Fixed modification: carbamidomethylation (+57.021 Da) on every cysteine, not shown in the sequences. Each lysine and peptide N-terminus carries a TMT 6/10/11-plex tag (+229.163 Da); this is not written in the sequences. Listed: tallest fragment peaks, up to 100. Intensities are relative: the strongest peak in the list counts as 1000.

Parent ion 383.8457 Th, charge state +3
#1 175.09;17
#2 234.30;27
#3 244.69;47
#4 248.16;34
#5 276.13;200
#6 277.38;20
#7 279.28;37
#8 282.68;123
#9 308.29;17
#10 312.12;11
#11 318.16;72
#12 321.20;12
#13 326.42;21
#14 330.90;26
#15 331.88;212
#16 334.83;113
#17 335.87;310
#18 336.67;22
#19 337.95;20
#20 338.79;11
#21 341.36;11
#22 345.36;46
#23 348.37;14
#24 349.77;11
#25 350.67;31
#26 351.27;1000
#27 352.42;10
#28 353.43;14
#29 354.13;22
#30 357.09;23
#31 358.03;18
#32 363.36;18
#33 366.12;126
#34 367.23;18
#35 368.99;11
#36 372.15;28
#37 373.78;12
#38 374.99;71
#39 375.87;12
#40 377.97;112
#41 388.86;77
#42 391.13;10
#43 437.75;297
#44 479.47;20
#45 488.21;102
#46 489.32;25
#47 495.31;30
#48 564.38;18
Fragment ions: 276.13 y2; 244.69 y4^2+; 495.31 b2; 248.16 b2^2+; 331.88 b3^2+; 437.75 b5^2+; 279.28 y5-98^2+; 282.68 b3-98^2+; 388.86 b5-98^2+; 488.21 y4 or b6^2+; 351.27 p-98^3+; 377.97 p-18^3+
Candidate peptides:
1) QHS(+79.97)PDTR | 95%
PTMs: phosphorylation on S3 | Chemical formula: C41[13C]4H74N14[15N]O18P | Monoisotopic mass: 1148.5178 Da | Mass error: -2.2 ppm | Intensity explained: 64%

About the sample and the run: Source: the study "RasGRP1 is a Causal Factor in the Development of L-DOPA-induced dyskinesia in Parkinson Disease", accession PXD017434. Sample origin: Mus musculus. Conditions of this sample: material: striatum; treatment: L-DOPA; extract: phosphopeptide enrichment (Fe-NTA). Protein digestion was performed with trypsin. Instrument: Orbitrap Fusion; fragmentation: CID. Expect fragment mass errors of up to 0.5 m/z.